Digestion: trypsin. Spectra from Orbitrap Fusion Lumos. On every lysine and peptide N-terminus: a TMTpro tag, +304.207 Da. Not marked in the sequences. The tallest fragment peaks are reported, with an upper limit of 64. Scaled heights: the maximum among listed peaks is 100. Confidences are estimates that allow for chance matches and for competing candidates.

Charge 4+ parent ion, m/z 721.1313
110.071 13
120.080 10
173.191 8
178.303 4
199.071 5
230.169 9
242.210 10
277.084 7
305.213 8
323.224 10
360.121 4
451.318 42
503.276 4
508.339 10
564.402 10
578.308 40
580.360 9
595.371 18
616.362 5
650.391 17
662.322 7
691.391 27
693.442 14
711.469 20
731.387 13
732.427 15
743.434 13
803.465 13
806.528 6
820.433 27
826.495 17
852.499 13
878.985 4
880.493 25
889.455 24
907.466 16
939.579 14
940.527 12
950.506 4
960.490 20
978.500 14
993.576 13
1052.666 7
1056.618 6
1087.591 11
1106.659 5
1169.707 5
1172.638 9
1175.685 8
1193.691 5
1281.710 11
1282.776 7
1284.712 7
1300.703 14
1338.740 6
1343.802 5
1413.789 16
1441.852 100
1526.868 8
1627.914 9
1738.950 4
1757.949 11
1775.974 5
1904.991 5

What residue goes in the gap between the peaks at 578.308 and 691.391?
Delta = 113.083; match: leucine or isoleucine (L/I) (residue mass 113.084).

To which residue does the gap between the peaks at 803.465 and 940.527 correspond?
It works out to 137.062, which fits histidine (H) (residue mass 137.059).

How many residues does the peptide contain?
A total of 21 residues.

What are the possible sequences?
#1 GSELESAM[Oxidation]ETLINVFHAHSGK	0.99

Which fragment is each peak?
* 451.32 = y1
* 508.34 = y2
* 595.37 = y3
* 732.43 = y4
* 803.47 = y5
* 940.53 = y6
* 1087.59 = y7
* 1300.70 = y9
* 1413.79 = y10
* 1526.87 = y11
* 1627.91 = y12
* 878.99 = y13 2+
* 578.31 = b3
* 691.39 = b4
* 820.43 = b5
* 907.47 = b6
* 978.50 = b7
* 1738.95 = y13-H2O
* 889.46 = b6-H2O
* 960.49 = b7-H2O
* 950.51 = a7
* 277.08 = internal-M[Oxidation]E
* 110.07 = imm H
* 120.08 = imm F
* 305.21 = whole tag

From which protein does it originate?
Protein S100 (S100a1, Q91V77), residues 2 to 22.